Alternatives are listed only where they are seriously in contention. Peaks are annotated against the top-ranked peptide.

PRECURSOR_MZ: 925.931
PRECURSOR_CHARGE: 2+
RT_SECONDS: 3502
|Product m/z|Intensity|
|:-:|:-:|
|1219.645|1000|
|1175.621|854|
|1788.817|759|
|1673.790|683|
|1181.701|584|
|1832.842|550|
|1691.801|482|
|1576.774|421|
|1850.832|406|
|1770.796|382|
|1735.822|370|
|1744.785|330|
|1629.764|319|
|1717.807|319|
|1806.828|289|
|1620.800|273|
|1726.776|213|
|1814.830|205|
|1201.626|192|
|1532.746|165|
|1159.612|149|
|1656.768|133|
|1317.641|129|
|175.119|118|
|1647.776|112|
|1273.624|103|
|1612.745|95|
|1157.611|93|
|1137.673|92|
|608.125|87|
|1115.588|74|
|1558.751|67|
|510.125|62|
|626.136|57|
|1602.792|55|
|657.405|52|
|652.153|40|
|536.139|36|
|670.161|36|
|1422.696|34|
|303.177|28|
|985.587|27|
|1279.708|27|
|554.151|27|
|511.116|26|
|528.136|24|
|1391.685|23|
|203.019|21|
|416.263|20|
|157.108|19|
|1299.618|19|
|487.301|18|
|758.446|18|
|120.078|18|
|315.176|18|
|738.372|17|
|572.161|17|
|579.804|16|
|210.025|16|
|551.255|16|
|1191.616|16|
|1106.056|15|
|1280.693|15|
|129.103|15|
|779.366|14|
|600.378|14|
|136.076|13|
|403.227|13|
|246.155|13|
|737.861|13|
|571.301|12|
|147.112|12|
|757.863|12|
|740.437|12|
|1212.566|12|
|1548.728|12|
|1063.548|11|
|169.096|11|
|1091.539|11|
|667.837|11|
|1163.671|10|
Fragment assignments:
  175.119 y1
  246.155 y2
  303.177 y3
  416.263 y4
  487.301 y5
  600.378 y6
  657.405 y7
  758.446 y8
  985.587 y10
  1181.701 y12
  667.837 y13++
  1391.685 y14
  1620.800 y17
  1735.822 y18
  670.161 b7
  157.108 y1-H2O
  740.437 y8-H2O
  1163.671 y12-H2O
  1317.641 y13-NH3
  737.861 y15-H2O++
  738.372 y15-NH3++
  1602.792 y17-H2O
  1717.807 y18-H2O
  652.153 b7-H2O
Plausible peptides:
1. DDGATGDPVQVTGLALGAR with a calcium ion in place of two protons (+37.947 Da) (unlocalised) (high, 90%)
Protein: IPTL-CTERM protein sorting domain-containing protein (MELA_00855, A0A564ZIL9)
Neutral mass: 1849.847 Da

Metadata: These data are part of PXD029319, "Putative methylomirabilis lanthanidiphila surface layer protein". The origin of the sample is Candidatus Methylomirabilis lanthanidiphila. Sample conditions: material: enriched S-layer patches from bioreactor enrichment culture; medium: nitrite mineral medium with methane; extract: S-layer enrichment (SDS boiling, ultracentrifugation). Digestion protease: trypsin. Instrument | Q Exactive.